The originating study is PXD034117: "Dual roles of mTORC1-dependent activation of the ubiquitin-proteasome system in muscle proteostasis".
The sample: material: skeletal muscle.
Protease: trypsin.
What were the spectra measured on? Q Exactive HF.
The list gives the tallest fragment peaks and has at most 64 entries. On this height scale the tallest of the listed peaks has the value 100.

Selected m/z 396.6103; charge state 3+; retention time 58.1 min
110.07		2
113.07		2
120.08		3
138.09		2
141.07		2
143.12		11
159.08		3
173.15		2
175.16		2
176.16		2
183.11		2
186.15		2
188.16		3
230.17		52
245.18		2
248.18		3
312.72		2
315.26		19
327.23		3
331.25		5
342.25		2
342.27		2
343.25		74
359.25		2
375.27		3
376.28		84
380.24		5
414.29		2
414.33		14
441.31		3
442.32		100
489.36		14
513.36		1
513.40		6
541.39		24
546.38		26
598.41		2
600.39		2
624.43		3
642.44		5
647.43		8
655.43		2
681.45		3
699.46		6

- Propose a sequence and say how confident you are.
  - (tmt)-LVVTGLK(tmt) 99%

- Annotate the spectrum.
  141.07,int TG-H2O
159.08,int TG
230.17,cleaved tag
245.18,y2++
315.26,a1
343.25,b1
359.25,y1-NH3
376.28,y1
414.33,a2
442.32,b2
489.36,y2
513.40,a3
541.39,b3
546.38,y3
624.43,b4-H2O
642.44,b4
647.43,y4
681.45,b5-H2O
699.46,b5